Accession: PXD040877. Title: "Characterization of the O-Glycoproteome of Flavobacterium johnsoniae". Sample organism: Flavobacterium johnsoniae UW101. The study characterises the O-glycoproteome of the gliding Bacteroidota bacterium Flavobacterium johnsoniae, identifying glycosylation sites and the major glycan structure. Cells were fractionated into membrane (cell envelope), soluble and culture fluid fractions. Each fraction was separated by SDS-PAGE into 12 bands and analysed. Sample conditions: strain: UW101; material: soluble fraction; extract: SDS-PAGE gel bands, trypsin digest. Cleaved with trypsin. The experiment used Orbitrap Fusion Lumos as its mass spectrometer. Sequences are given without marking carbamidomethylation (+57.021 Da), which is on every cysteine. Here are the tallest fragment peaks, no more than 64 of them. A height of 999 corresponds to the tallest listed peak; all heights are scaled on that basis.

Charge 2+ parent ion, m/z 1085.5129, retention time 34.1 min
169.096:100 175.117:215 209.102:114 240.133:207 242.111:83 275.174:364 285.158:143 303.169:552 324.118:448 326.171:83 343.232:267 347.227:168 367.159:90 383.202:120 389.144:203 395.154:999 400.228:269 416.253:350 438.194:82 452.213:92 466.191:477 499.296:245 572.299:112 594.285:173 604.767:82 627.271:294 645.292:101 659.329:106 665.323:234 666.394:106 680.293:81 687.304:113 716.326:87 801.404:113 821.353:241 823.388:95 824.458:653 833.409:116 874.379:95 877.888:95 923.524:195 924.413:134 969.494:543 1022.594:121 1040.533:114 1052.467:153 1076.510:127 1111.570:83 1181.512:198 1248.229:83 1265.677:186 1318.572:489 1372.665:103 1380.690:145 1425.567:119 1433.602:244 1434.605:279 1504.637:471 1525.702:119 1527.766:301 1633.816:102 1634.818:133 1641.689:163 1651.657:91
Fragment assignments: 175.117 = y1 +R | 924.413 = y8 | 1052.467 = y9 +Q | 1181.512 = y10 +E | 1318.572 = y11 +H | 1433.602 = y12 +D | 1504.637 = y13 +A | 1641.689 = y14 +H | 821.353 = y14 2+ | 877.888 = y15 2+ +L | 303.169 = b2 +(+42.01)-LF | 416.253 = b3 +I | 666.394 = b5 +LH | 285.158 = b2-H2O | 275.174 = a2 | 1076.510 = p-H2O 2+ | 1434.605 = y12 M+1
Hits:
1. (+42.01)-LFILHADHEQNCSTSTVR 80%